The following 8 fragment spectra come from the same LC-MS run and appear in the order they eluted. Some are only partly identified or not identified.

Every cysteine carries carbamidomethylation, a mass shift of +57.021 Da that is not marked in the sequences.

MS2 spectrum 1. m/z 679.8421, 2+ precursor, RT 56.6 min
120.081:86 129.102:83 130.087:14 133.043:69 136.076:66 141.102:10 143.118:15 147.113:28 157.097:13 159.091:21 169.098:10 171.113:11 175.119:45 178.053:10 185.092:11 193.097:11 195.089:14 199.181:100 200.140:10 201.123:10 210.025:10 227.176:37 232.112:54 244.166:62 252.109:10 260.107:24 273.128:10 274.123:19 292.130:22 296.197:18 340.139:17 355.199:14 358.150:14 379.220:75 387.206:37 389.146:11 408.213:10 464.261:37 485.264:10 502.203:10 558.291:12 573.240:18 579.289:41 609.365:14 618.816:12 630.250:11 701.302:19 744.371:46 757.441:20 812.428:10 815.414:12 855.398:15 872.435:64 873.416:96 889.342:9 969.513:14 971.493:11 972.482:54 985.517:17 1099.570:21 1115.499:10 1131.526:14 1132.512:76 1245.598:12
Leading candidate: ILCVEGQWQ(+0.98)PK 0.55; or ILCVEGQ(+0.98)WQPK 0.40
Same sequence; the site is what is uncertain.
Interpreted peaks under the best match:
120.081 86 ?
129.102 83 y(1)-H2O
130.087 14 y(1)-NH3
133.043 69 imm. C(cam)
136.076 66 ?
141.102 10 ?
143.118 15 ?
147.113 28 y(1)
157.097 13 ?
159.091 21 imm. W
169.098 10 ?
171.113 11 ?
175.119 45 ?
178.053 10 ?
185.092 11 ?
193.097 11 ?
195.089 14 ?
199.181 100 a(2)
200.140 10 ?
201.123 10 ?
210.025 10 ?
227.176 37 b(2)
232.112 54 ?
244.166 62 y(2)
252.109 10 ?
260.107 24 ?
273.128 10 ?
274.123 19 ?
292.130 22 ?
296.197 18 ?
340.139 17 ?
355.199 14 y(3)-H2O
358.150 14 ?
379.220 75 ?
387.206 37 b(3)
389.146 11 ?
408.213 10 ?
464.261 37 ?
485.264 10 ?
502.203 10 ?
558.291 12 ?
573.240 18 ?
579.289 41 ?
609.365 14 ?
618.816 12 ?
630.250 11 ?
701.302 19 ?
744.371 46 y(6)
757.441 20 ?
812.428 10 ?
815.414 12 ?
855.398 15 y(7)-H2O
872.435 64 ?
873.416 96 y(7)
889.342 9 ?
969.513 14 ?
971.493 11 ?
972.482 54 y(8)
985.517 17 ?
1099.570 21 ?
1115.499 10 ?
1131.526 14 ?
1132.512 76 y(9)
1245.598 12 y(10)

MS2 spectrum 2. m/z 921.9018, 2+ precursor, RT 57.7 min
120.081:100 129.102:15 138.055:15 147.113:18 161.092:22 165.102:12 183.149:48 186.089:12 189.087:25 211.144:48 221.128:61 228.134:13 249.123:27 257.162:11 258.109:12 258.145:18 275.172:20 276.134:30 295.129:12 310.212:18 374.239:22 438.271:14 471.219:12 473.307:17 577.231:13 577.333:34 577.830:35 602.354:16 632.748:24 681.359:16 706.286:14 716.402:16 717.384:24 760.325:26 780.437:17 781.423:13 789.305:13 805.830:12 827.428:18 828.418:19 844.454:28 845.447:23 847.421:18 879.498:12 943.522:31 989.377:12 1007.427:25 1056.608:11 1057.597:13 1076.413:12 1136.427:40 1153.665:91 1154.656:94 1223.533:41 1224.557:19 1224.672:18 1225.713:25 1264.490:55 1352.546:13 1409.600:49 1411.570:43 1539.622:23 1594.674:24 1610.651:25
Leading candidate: TFGQGESECGERPLFE 0.60
Interpreted peaks:
120.081 100 imm. F
129.102 15 ?
138.055 15 ?
147.113 18 ?
161.092 22 ?
165.102 12 ?
183.149 48 ?
186.089 12 ?
189.087 25 ?
211.144 48 ?
221.128 61 a(2)
228.134 13 ?
249.123 27 b(2)
257.162 11 ?
258.109 12 ?
258.145 18 ?
275.172 20 ?
276.134 30 ?
295.129 12 y(2)
310.212 18 ?
374.239 22 ?
438.271 14 ?
471.219 12 ?
473.307 17 ?
577.231 13 ?
577.333 34 ?
577.830 35 ?
602.354 16 ?
632.748 24 ?
681.359 16 ?
706.286 14 ?
716.402 16 ?
717.384 24 ?
760.325 26 y(13)-H2O(2+)
780.437 17 ?
781.423 13 ?
789.305 13 ?
805.830 12 ?
827.428 18 ?
828.418 19 ?
844.454 28 ?
845.447 23 ?
847.421 18 y(7)
879.498 12 ?
943.522 31 ?
989.377 12 ?
1007.427 25 ?
1056.608 11 ?
1057.597 13 ?
1076.413 12 ?
1136.427 40 ?
1153.665 91 ?
1154.656 94 ?
1223.533 41 y(10)
1224.557 19 ?
1224.672 18 ?
1225.713 25 ?
1264.490 55 ?
1352.546 13 ?
1409.600 49 y(12)
1411.570 43 ?
1539.622 23 ?
1594.674 24 y(14)
1610.651 25 ?

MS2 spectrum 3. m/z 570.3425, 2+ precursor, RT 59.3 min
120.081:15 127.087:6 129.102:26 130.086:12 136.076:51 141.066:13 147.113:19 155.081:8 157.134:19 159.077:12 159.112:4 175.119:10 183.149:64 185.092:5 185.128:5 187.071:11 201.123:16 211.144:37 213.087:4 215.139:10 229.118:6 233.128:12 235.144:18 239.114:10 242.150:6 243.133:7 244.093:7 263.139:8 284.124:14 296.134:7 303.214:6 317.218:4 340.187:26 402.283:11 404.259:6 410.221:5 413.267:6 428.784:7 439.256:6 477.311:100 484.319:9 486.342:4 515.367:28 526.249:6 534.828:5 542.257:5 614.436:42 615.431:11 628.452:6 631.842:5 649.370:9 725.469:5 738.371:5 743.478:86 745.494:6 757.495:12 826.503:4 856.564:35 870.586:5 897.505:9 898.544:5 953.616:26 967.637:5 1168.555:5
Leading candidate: ADPLEVIVRK 0.99
Monoisotopic mass: 1138.6710 Da | Peptide ends: one end was not made by the enzyme
Interpreted peaks:
120.081 15 ?
127.087 6 ?
129.102 26 y(1)-H2O
130.086 12 y(1)-NH3
136.076 51 ?
141.066 13 ?
147.113 19 y(1)
155.081 8 ?
157.134 19 ?
159.077 12 a(2)
159.112 4 ?
175.119 10 ?
183.149 64 int(PL-CO)
185.092 5 int(DP-CO)
185.128 5 ?
187.071 11 b(2)
201.123 16 int(EV-CO)
211.144 37 int(PL)
213.087 4 int(DP)
215.139 10 int(LE-CO)
229.118 6 int(EV)
233.128 12 ?
235.144 18 ?
239.114 10 ?
242.150 6 ?
243.133 7 int(LE)
244.093 7 ?
263.139 8 ?
284.124 14 b(3)
296.134 7 ?
303.214 6 y(2)
317.218 4 ?
340.187 26 int(PLE)
402.283 11 y(3)
404.259 6 ?
410.221 5 ?
413.267 6 ?
428.784 7 y(7)(2+)
439.256 6 int(PLEV)
477.311 100 y(8)(2+)
484.319 9 ?
486.342 4 ?
515.367 28 y(4)
526.249 6 b(5)
534.828 5 y(9)(2+)
542.257 5 ?
614.436 42 y(5)
615.431 11 ?
628.452 6 ?
631.842 5 ?
649.370 9 ?
725.469 5 y(6)-H2O
738.371 5 ?
743.478 86 y(6)
745.494 6 ?
757.495 12 ?
826.503 4 ?
856.564 35 y(7)
870.586 5 ?
897.505 9 ?
898.544 5 ?
953.616 26 y(8)
967.637 5 ?
1168.555 5 ?

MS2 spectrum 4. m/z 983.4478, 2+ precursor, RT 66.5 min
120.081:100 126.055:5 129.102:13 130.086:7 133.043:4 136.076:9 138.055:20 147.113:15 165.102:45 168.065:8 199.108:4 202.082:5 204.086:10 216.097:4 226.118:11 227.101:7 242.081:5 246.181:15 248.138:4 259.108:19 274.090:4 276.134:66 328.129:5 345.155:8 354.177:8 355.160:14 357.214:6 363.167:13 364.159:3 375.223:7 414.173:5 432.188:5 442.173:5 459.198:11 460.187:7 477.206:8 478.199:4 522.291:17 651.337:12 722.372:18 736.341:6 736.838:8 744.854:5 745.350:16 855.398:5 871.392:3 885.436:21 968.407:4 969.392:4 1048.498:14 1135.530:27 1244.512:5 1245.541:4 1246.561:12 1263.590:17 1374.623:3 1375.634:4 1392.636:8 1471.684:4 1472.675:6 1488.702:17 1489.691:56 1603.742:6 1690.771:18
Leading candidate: FQSNPQ(+0.98)QSYYAEFEVK 0.98
Monoisotopic mass: 1964.8792 Da
Interpreted peaks:
120.081 100 imm. F
126.055 5 ?
129.102 13 y(1)-H2O
130.086 7 y(1)-NH3
133.043 4 ?
136.076 9 imm. Y
138.055 20 ?
147.113 15 y(1)
165.102 45 ?
168.065 8 ?
199.108 4 int(PQ(+0.98)-CO)
202.082 5 int(SN)
204.086 10 ?
216.097 4 int(QS)
226.118 11 ?
227.101 7 int(PQ(+0.98))
242.081 5 ?
246.181 15 y(2)
248.138 4 a(2)
259.108 19 b(2)-NH3
274.090 4 ?
276.134 66 b(2)
328.129 5 ?
345.155 8 b(3)-H2O
354.177 8 ?
355.160 14 int(PQ(+0.98)Q)
357.214 6 y(3)-H2O
363.167 13 b(3)
364.159 3 ?
375.223 7 y(3)
414.173 5 ?
432.188 5 ?
442.173 5 ?
459.198 11 b(4)-H2O
460.187 7 b(4)-NH3
477.206 8 b(4)
478.199 4 ?
522.291 17 y(4)
651.337 12 y(5)
722.372 18 y(6)
736.341 6 y(12)-H2O(2+)
736.838 8 y(12)-NH3(2+)
744.854 5 ?
745.350 16 y(12)(2+)
855.398 5 ?
871.392 3 ?
885.436 21 y(7)
968.407 4 ?
969.392 4 ?
1048.498 14 y(8)
1135.530 27 y(9)
1244.512 5 b(10)
1245.541 4 ?
1246.561 12 y(10)-NH3
1263.590 17 y(10)
1374.623 3 y(11)-H2O
1375.634 4 y(11)-H2O M+1
1392.636 8 y(11)
1471.684 4 y(12)-H2O
1472.675 6 y(12)-NH3
1488.702 17 ?
1489.691 56 y(12)
1603.742 6 y(13)
1690.771 18 y(14)

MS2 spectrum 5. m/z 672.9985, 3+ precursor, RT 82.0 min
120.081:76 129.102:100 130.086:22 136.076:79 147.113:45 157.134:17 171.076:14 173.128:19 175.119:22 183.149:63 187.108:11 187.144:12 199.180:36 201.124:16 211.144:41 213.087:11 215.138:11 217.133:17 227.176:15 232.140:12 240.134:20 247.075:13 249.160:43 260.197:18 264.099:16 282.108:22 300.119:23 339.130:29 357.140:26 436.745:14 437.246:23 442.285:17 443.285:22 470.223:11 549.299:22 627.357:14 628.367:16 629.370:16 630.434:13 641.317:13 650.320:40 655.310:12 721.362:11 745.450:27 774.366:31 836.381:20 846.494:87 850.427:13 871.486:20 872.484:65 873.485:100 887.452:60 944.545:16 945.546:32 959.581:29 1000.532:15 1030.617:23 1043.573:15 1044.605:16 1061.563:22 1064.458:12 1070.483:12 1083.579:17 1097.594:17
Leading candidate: VDIKPFVM(+15.99)SFDMTNDLK via the M+1 peak 0.80
Interpreted peaks:
120.081 76 imm. F
129.102 100 y(1)-H2O
130.086 22 y(1)-NH3
136.076 79 ?
147.113 45 y(1)
157.134 17 ?
171.076 14 ?
173.128 19 ?
175.119 22 ?
183.149 63 ?
187.108 11 a(2)
187.144 12 ?
199.180 36 ?
201.124 16 ?
211.144 41 ?
213.087 11 ?
215.138 11 ?
217.133 17 ?
227.176 15 ?
232.140 12 ?
240.134 20 ?
247.075 13 ?
249.160 43 ?
260.197 18 y(2)
264.099 16 ?
282.108 22 ?
300.119 23 ?
339.130 29 ?
357.140 26 ?
436.745 14 ?
437.246 23 ?
442.285 17 ?
443.285 22 ?
470.223 11 ?
549.299 22 ?
627.357 14 ?
628.367 16 ?
629.370 16 ?
630.434 13 ?
641.317 13 ?
650.320 40 ?
655.310 12 ?
721.362 11 y(6)
745.450 27 ?
774.366 31 ?
836.381 20 y(7)
846.494 87 ?
850.427 13 ?
871.486 20 ?
872.484 65 ?
873.485 100 ?
887.452 60 ?
944.545 16 ?
945.546 32 ?
959.581 29 ?
1000.532 15 ?
1030.617 23 ?
1043.573 15 ?
1044.605 16 ?
1061.563 22 ?
1064.458 12 ?
1070.483 12 y(9)
1083.579 17 ?
1097.594 17 ?

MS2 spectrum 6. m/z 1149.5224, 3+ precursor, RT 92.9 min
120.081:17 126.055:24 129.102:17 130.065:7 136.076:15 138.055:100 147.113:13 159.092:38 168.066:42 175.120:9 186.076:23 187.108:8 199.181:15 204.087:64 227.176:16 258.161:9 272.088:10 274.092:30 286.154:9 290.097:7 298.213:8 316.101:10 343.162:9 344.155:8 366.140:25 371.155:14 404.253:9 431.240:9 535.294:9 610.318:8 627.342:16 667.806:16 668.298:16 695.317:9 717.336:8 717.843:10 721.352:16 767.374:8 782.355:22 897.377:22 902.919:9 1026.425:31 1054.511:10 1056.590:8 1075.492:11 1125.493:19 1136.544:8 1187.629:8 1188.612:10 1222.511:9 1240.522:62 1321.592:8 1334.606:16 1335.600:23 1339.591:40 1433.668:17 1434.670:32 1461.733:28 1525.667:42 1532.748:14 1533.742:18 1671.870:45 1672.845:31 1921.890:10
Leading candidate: ILAYYHTNDNEVVSDSVWVDVEDSCMGSLK via the M+1 peak 0.75; or ILAYYHTN(+0.98)DNEVVSDSVWVDVEDSCMGSLK 0.05
The extra dalton could be deamidation or an isotope peak.
Interpreted peaks under the best match:
120.081 17 ?
126.055 24 ?
129.102 17 y(1)-H2O
130.065 7 ?
136.076 15 imm. Y
138.055 100 ?
147.113 13 y(1)
159.092 38 imm. W
168.066 42 ?
175.120 9 ?
186.076 23 ?
187.108 8 ?
199.181 15 a(2)
204.087 64 ?
227.176 16 b(2)
258.161 9 ?
272.088 10 int(SDS-H2O)
274.092 30 ?
286.154 9 ?
290.097 7 int(SDS)
298.213 8 b(3)
316.101 10 ?
343.162 9 int(NEV)
344.155 8 ?
366.140 25 ?
371.155 14 ?
404.253 9 y(4)
431.240 9 ?
535.294 9 y(5)
610.318 8 ?
627.342 16 ?
667.806 16 b(11)(2+)
668.298 16 ?
695.317 9 y(6)
717.336 8 b(12)(2+)
717.843 10 b(12)(2+) M+1
721.352 16 ?
767.374 8 ?
782.355 22 y(7)
897.377 22 y(8)
902.919 9 ?
1026.425 31 y(9)
1054.511 10 ?
1056.590 8 ?
1075.492 11 ?
1125.493 19 y(10)
1136.544 8 ?
1187.629 8 ?
1188.612 10 ?
1222.511 9 y(11)-H2O
1240.522 62 y(11)
1321.592 8 y(12)-H2O
1334.606 16 b(11)
1335.600 23 b(11) M+1
1339.591 40 y(12)
1433.668 17 b(12)
1434.670 32 b(12) M+1
1461.733 28 ?
1525.667 42 y(13)
1532.748 14 b(13)
1533.742 18 b(13) M+1
1671.870 45 ?
1672.845 31 ?
1921.890 10 ?

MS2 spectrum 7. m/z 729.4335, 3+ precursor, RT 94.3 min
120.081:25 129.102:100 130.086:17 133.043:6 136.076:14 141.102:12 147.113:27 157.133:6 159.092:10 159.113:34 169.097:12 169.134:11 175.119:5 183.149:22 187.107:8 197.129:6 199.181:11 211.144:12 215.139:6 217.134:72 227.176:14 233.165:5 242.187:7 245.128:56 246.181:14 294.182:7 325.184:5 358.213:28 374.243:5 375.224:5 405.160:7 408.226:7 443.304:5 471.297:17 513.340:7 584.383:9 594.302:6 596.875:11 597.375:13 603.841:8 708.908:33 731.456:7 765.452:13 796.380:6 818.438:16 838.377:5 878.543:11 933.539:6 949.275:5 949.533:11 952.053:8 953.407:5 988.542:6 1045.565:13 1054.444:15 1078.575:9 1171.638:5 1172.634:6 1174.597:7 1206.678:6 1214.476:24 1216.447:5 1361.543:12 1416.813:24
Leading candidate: SVPFIIIPIKEGQYLIEVK 0.75
Interpreted peaks:
120.081 25 imm. F
129.102 100 y(1)-H2O
130.086 17 y(1)-NH3
133.043 6 ?
136.076 14 imm. Y
141.102 12 ?
147.113 27 y(1)
157.133 6 ?
159.092 10 ?
159.113 34 a(2)
169.097 12 b(2)-H2O
169.134 11 ?
175.119 5 ?
183.149 22 ?
187.107 8 b(2)
197.129 6 ?
199.181 11 ?
211.144 12 ?
215.139 6 ?
217.134 72 ?
227.176 14 ?
233.165 5 ?
242.187 7 ?
245.128 56 ?
246.181 14 y(2)
294.182 7 ?
325.184 5 ?
358.213 28 int(PFI)
374.243 5 int(FII)
375.224 5 y(3)
405.160 7 ?
408.226 7 ?
443.304 5 ?
471.297 17 int(PFII)
513.340 7 ?
584.383 9 int(PFIII)
594.302 6 ?
596.875 11 ?
597.375 13 ?
603.841 8 y(10)(2+)
708.908 33 y(12)(2+)
731.456 7 ?
765.452 13 y(13)(2+)
796.380 6 ?
818.438 16 ?
838.377 5 ?
878.543 11 y(15)(2+)
933.539 6 ?
949.275 5 ?
949.533 11 y(8)
952.053 8 ?
953.407 5 ?
988.542 6 ?
1045.565 13 ?
1054.444 15 ?
1078.575 9 y(9)
1171.638 5 ?
1172.634 6 ?
1174.597 7 ?
1206.678 6 y(10)
1214.476 24 ?
1216.447 5 ?
1361.543 12 ?
1416.813 24 y(12)

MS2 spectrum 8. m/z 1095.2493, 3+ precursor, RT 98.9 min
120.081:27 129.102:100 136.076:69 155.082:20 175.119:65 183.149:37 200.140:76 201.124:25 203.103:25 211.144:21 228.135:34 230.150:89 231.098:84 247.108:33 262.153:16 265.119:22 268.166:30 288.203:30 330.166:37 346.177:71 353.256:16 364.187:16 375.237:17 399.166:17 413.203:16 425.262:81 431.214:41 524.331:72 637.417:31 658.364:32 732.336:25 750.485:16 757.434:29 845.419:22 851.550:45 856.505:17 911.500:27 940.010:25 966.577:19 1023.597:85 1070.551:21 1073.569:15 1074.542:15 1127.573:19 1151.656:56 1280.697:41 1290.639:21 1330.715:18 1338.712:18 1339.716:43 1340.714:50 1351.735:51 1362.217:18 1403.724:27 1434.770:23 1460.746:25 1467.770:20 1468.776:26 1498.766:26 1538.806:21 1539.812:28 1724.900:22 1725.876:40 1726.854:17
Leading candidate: TEVTKPDWLGYLGPLLM(+15.99)AEQGDTLIVHLR via the M+2 peak 0.99
Monoisotopic mass: 3280.7166 Da
Interpreted peaks:
120.081 27 ?
129.102 100 ?
136.076 69 imm. Y
155.082 20 int(GP)
175.119 65 y(1)
183.149 37 int(PL-CO)
200.140 76 ?
201.124 25 int(VT)
203.103 25 a(2)
211.144 21 int(PL)
228.135 34 ?
230.150 89 int(TK)
231.098 84 b(2)
247.108 33 ?
262.153 16 ?
265.119 22 ?
268.166 30 int(LGP)
288.203 30 y(2)
330.166 37 b(3)
346.177 71 ?
353.256 16 ?
364.187 16 ?
375.237 17 ?
399.166 17 int(PDW)
413.203 16 b(4)-H2O
425.262 81 y(3)
431.214 41 b(4)
524.331 72 y(4)
637.417 31 y(5)
658.364 32 ?
732.336 25 int(PDWLGY)
750.485 16 ?
757.434 29 ?
845.419 22 ?
851.550 45 y(7)
856.505 17 ?
911.500 27 y(16)(2+)
940.010 25 y(17)(2+)
966.577 19 y(8)
1023.597 85 y(9)
1070.551 21 b(9)
1073.569 15 ?
1074.542 15 ?
1127.573 19 b(10)
1151.656 56 y(10)
1280.697 41 y(11)
1290.639 21 b(11)
1330.715 18 ?
1338.712 18 ?
1339.716 43 ?
1340.714 50 ?
1351.735 51 y(12)
1362.217 18 y(24)(2+)
1403.724 27 b(12)
1434.770 23 y(13)-CH4SO
1460.746 25 b(13)
1467.770 20 y(26)-H2O(2+)
1468.776 26 ?
1498.766 26 y(13)
1538.806 21 ?
1539.812 28 ?
1724.900 22 ?
1725.876 40 ?
1726.854 17 ?

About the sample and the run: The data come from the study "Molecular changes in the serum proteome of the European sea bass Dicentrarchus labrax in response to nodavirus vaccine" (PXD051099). Source species: Dicentrarchus labrax. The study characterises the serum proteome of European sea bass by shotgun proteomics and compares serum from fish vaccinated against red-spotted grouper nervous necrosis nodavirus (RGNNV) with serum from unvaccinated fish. Serum proteins run briefly into SDS-PAGE, excised as a single band, trypsin digested; peptides separated by reverse-phase nanoLC (Vanquish Neo) and analysed label-free on an Orbitrap Exploris 480. Recorded for this sample: material: blood serum. The digest was prepared with trypsin. Instrument: Orbitrap Exploris 480.